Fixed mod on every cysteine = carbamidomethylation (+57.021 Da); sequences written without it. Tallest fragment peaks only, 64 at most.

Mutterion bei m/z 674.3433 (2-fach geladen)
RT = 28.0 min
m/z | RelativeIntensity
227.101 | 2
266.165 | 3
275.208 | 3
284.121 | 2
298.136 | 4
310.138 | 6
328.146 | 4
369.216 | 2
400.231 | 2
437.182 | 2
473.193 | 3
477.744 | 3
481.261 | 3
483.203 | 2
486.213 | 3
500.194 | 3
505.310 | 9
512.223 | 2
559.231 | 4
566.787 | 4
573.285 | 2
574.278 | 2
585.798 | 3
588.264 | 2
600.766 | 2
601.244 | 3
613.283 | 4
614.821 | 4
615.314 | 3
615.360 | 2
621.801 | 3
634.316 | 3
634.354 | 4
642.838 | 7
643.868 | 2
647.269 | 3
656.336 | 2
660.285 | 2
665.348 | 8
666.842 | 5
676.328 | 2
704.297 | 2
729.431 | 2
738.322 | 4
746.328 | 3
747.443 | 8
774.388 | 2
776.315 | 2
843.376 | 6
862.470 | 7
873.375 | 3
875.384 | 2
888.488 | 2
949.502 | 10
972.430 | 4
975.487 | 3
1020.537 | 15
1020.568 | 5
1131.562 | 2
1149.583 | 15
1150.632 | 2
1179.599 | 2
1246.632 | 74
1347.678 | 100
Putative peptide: TPEASDLEMVKK (0.99)
Modified residues: none; Molecular formula: C57H98N14O21S; Calculated mass: 1346.6752 Da; Backbone bonds with an ion: 9 of 11; Order not fixed by the main ion series: M9-V10
Peak assignments: 227.101 [internal-PE], 275.208 [y2], 310.138 [b3-H2O], 328.146 [b3], 486.213 [b5], 500.194 [internal-PEASD], 505.310 [y4], 566.787 [y10-NH3++], 601.244 [b6], 613.283 [internal-PEASDL], 614.821 [y11-H2O++], 615.314 [y11-NH3++], 634.354 [y5], 665.348 [prec-H2O++], 729.431 [y6-H2O], 747.443 [y6], 843.376 [b8], 862.470 [y7], 949.502 [y8], 1020.537 [y9], 1131.562 [y10-H2O], 1149.583 [y10], 1246.632 [y11], 1347.678 [prec]

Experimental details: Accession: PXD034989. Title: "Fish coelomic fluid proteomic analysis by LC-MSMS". Proteins were digested with trypsin. The instrument used was timsTOF Pro.